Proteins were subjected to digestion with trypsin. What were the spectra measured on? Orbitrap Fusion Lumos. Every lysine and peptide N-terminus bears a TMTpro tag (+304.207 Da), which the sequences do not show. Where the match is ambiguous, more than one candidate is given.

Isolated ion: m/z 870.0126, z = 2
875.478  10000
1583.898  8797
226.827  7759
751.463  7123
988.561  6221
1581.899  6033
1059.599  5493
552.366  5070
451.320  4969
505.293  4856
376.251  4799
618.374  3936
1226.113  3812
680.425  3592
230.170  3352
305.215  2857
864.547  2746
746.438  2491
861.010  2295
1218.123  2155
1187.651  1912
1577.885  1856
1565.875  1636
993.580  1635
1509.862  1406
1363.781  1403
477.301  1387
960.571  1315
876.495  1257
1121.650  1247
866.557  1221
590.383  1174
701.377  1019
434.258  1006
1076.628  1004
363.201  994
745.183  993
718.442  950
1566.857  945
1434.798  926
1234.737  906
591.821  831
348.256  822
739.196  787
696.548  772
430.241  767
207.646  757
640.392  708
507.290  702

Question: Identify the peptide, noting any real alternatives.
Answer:
1) AQ(deam)LQEIAQTK (0.99)

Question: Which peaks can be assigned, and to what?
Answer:
ion	m/z
intact tag	305.215
a1	348.256
b1	376.251
y1	451.320
a2	477.301
b2	505.293
y2	552.366
a3	590.383
b3	618.374
y3	680.425
a4	718.442
b4	746.438
y4	751.463
parent-H2O++	861.010
y5	864.547
b5	875.478
a6	960.571
b6	988.561
y6	993.580
b7	1059.599
y7	1121.650
b8	1187.651
y8	1234.737
y9	1363.781